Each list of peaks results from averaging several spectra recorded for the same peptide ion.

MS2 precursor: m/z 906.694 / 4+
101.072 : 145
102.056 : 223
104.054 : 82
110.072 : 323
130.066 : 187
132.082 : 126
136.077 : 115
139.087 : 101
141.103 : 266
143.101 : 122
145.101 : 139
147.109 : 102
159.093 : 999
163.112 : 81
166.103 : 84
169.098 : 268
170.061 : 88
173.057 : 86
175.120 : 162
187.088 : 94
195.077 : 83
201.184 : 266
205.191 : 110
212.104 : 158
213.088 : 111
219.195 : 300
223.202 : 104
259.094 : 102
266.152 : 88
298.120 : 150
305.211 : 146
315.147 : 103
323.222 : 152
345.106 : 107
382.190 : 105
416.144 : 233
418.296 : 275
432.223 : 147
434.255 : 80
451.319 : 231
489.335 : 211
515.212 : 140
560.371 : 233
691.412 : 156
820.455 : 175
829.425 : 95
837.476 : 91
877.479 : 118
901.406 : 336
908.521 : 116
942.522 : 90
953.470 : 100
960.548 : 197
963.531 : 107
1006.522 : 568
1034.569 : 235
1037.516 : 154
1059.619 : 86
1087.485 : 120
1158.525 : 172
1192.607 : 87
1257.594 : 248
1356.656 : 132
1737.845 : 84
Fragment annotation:
- y1 +R, 175.120
- y3 +QE, 432.223
- y7, 901.406
- y8 +W, 1087.485
- y9 +A, 1158.525
- y10 +V, 1257.594
- y11 +V, 1356.656
- y14 +PFH, 1737.845
- y16^2 +PA, 953.470
- y18^2 +PA, 1037.516
- b1 +[iTRAQ8plex]-L, 418.296
- b2 +A, 489.335
- b3 +A, 560.371
- b4 +M, 691.412
- b5 +E, 820.455
- b6 +G, 877.479
- b7 +E, 1006.522
- b8 +W, 1192.607
- int PA-CO, 141.103
- int PA, 169.098
- int PAP, 266.152
- int WQ, 315.147
- int PFH, 382.190
- immonium Q, 101.072
- immonium E, 102.056
- immonium M, 104.054
- immonium H, 110.072
- immonium W, 159.093
- whole tag, 305.211
Leading candidate: [iTRAQ8plex]-LAAMEGEWQTEPAPAPFHVVAWPEQDQER, 0.99
Modifications: an iTRAQ 8-plex tag on the N-terminus; Theoretical neutral mass: 3622.7458 Da; Species: Escherichia coli; Stretches of unproven order: Q9-E11, P12-A13, P14-A15, P16-H18, P23-D26, Q27-E28

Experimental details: Organism of origin: Escherichia coli. Fragmentation mode: HCD.